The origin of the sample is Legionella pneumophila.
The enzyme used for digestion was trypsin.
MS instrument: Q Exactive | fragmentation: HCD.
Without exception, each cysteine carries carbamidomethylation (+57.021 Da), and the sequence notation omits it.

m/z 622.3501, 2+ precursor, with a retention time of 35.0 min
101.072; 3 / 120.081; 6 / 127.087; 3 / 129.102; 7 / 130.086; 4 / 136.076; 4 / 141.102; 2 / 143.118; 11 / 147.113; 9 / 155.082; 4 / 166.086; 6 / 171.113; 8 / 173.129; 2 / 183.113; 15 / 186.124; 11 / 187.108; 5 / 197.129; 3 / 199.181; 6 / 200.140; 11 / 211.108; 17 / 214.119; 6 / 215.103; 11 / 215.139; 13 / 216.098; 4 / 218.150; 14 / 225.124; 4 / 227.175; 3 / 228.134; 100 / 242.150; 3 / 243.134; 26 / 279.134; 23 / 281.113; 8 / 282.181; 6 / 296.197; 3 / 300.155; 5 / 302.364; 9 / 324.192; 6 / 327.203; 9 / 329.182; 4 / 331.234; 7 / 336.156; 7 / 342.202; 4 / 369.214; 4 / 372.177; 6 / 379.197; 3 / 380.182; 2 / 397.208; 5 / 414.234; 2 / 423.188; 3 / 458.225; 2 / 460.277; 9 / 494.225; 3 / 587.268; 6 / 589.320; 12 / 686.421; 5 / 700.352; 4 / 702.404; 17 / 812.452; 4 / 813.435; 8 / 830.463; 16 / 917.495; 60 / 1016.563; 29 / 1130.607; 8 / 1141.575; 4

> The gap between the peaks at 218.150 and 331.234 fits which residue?
The distance between the peaks is 113.084, which fits the residue mass of leucine or isoleucine (L/I), 113.084.

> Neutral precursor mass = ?
With 1.00728 as the proton mass, (m/z − 1.00728) × 2 = 1242.686 Da.

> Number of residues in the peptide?
The peptide has 11 residues.

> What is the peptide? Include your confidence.
LNVSQLEEIAK 0.99

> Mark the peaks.
imm. Q at 101.072; y1-H2O at 129.102; y1-NH3 at 130.086; y1 at 147.113; internal-NV-CO at 186.124; internal-VS at 187.108; a2 at 200.140; b2-NH3 at 211.108; internal-NV at 214.119; internal-LE-CO at 215.139; internal-SQ at 216.098; y2 at 218.150; internal-LE-H2O at 225.124; b2 at 228.134; internal-QL at 242.150; internal-LE at 243.134; b3 at 327.203; internal-SQL at 329.182; y3 at 331.234; internal-LEE at 372.177; b4-NH3 at 397.208; b4 at 414.234; internal-SQLE at 458.225; y4 at 460.277; y5 at 589.320; y6 at 702.404; y7-H2O at 812.452; y7-NH3 at 813.435; y7 at 830.463; y8 at 917.495; y9 at 1016.563; y10 at 1130.607

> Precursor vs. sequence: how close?
Expected m/z 622.3483; deviation +3.0 ppm.

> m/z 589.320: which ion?
The peak at m/z 589.320 comes from y5, that is, the last 5 residues (EEIAK), charge 1+.

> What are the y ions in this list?
y1, y2, y3, y4, y5, y6, y7, y8, y9 and y10.

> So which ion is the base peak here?
That's b2 at m/z 228.134, in other words the first 2 residues (LN), charge 1+.